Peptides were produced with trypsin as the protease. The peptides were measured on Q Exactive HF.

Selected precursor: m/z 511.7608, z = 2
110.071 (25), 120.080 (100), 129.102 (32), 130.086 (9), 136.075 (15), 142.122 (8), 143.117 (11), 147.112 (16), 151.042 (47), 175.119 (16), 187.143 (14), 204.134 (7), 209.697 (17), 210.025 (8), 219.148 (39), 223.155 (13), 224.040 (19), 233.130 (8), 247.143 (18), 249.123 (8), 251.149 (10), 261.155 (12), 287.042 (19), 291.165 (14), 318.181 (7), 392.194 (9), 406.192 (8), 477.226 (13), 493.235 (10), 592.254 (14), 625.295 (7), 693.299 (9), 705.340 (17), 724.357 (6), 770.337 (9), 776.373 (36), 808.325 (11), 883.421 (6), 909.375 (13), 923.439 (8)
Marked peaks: 147.112 (y1) | 204.134 (y2) | 291.165 (y3) | 406.192 (y4) | 477.226 (y5) | 592.254 (y6) | 705.340 (y7) | 776.373 (y8) | 923.439 (y9) | 247.143 (b2) | 318.181 (b3) | 129.102 (y1-H2O) | 130.086 (y1-NH3) | 219.148 (a2) | 120.080 (immonium F)
Candidate: VFALDADSGK (prob. 99%)
Mods: none
Calculated mass: 1021.5080 Da
Share of listed intensity explained: 50%
Bonds covered: 9 of 9
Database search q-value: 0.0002
Precursor neutral mass: 1021.507 Da
Residues whose order the peaks leave open: none